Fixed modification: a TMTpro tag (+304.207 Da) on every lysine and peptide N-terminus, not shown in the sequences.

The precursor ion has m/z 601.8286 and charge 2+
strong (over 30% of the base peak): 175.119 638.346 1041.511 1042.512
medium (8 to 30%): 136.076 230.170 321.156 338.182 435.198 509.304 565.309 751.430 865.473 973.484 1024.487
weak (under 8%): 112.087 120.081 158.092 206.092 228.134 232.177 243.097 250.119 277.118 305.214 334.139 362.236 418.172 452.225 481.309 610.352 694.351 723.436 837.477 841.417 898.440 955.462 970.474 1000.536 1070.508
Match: GFEINYR
Estimated confidence: confident
Alternative assignments: none
Calculated mass: 1201.6416 Da; Matched intensity: 54%; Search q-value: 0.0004; Taxon: Mus musculus; Residues whose order the peaks leave open: none
Fragment assignments: 112.087 imm. R-NH3, 120.081 imm. F, 136.076 imm. Y, 158.092 y1-NH3, 175.119 y1, 228.134 internal IN, 277.118 internal FE, 305.214 tag ion, 321.156 y2-NH3, 338.182 y2, 362.236 b1, 435.198 y3-NH3, 452.225 y3, 481.309 a2, 509.304 b2, 565.309 y4, 610.352 a3, 638.346 b3, 694.351 y5, 723.436 a4, 751.430 b4, 837.477 a5, 841.417 y6, 865.473 b5

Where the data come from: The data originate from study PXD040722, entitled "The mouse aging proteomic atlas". The biological material was derived from Mus musculus. The sample was digested using trypsin. These spectra were measured on Orbitrap Fusion Lumos.